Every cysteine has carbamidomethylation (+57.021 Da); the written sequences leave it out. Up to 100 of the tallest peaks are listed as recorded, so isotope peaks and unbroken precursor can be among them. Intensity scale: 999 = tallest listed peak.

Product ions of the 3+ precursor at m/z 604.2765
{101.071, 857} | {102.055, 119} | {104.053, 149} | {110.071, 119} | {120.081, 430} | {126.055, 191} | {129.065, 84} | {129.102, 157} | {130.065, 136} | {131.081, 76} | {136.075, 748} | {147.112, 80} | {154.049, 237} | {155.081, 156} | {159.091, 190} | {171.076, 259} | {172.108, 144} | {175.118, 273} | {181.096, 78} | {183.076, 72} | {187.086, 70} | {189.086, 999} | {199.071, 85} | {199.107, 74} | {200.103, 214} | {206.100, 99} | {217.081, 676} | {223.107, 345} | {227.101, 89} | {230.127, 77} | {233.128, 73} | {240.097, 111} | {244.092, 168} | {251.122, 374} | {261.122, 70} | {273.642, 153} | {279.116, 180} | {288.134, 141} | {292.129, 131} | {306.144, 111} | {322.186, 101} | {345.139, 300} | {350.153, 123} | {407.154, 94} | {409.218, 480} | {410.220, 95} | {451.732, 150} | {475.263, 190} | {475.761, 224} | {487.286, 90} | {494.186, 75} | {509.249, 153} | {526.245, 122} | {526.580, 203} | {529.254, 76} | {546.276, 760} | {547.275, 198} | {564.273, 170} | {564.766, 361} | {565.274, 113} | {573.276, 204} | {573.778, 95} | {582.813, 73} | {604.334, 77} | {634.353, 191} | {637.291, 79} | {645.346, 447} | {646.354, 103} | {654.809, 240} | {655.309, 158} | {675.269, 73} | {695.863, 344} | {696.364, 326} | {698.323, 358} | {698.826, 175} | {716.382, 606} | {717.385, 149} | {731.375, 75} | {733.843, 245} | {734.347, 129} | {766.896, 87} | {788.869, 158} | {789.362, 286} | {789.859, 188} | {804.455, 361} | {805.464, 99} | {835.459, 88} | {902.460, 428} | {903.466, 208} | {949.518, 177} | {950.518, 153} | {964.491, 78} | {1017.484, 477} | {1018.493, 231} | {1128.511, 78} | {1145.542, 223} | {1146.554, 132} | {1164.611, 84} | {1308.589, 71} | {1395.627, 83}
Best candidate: SEQASYQDWAVHSFR
Estimated confidence: very strong
Calculated monoisotopic mass: 1809.8071 Da
Share of listed intensity explained: 66%
Observed mass: 1809.808 Da
Residues whose order the peaks leave open: S1-E2
Peak assignments: 101.071 -> Imm-Q, 102.055 -> Imm-E, 110.071 -> Imm-H, 120.081 -> Imm-F, 136.075 -> Imm-Y, 159.091 -> Imm-W, 172.108 -> internal QA-CO, 175.118 -> y1+, 189.086 -> a2+, 199.071 -> b2-H2O+, 200.103 -> internal QA, 217.081 -> b2+, 244.092 -> internal QD, 273.642 -> y4++, 292.129 -> internal YQ, 322.186 -> y2+, 345.139 -> b3+, 407.154 -> internal YQD, 409.218 -> y3+, 410.220 -> y3+ isotope, 451.732 -> y7++, 494.186 -> internal SYQD, 509.249 -> y8++, 529.254 -> y4-NH3+, 546.276 -> y4+, 547.275 -> y4+ isotope, 564.273 -> y9-H2O++, 564.766 -> y9-NH3++, 573.276 -> y9++, 573.778 -> y9++ isotope, 645.346 -> y5+, 646.354 -> y5+ isotope, 654.809 -> y10++, 655.309 -> y10++ isotope, 698.323 -> y11++, 698.826 -> y11++ isotope, 716.382 -> y6+, 717.385 -> y6+ isotope, 733.843 -> y12++, 734.347 -> y12++ isotope, 788.869 -> y13-H2O++, 789.362 -> y13-NH3++, 789.859 -> y13-NH3++ isotope, 902.460 -> y7+, 903.466 -> y7+ isotope, 1017.484 -> y8+, 1018.493 -> y8+ isotope, 1128.511 -> y9-NH3+, 1145.542 -> y9+, 1146.554 -> y9+ isotope, 1395.627 -> y11+

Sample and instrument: The origin of the sample is Marchantia polymorpha. Proteolysis: trypsin. Spectra were acquired by HCD fragmentation; the instrument was Q Exactive Plus.